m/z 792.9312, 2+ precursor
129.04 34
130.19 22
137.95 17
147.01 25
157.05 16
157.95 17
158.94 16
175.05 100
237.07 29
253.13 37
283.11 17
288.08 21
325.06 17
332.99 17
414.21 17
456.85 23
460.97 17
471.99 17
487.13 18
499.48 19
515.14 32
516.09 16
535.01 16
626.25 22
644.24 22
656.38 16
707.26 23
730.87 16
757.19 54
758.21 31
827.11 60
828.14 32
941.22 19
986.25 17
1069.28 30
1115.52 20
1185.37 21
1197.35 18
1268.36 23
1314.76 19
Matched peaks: y1-18 at 157.05, y1-17 at 157.95, y1 at 175.05, y2 at 288.08, y4-17 at 487.13, b6-18 at 626.25, b6 at 644.24, y7 at 757.19, y7 iso1 at 758.21, y9 at 941.22
Top hit: [Acetyl]-M[Oxidation]AARGVIAPVGESLR
Probability: 80%
Not ruled out: something unlisted (confidence 20%)

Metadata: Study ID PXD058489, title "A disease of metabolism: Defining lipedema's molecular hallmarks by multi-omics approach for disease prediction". Source species: Homo sapiens. Experimental condition: run type: fraction series; material: subcutaneous adipose tissue; fraction: gel slice 1. Proteins were digested with trypsin. The mass spectrometer used for acquisition was Orbitrap Fusion Lumos. Low-resolution MS/MS; allow 0.5 m/z on fragment masses.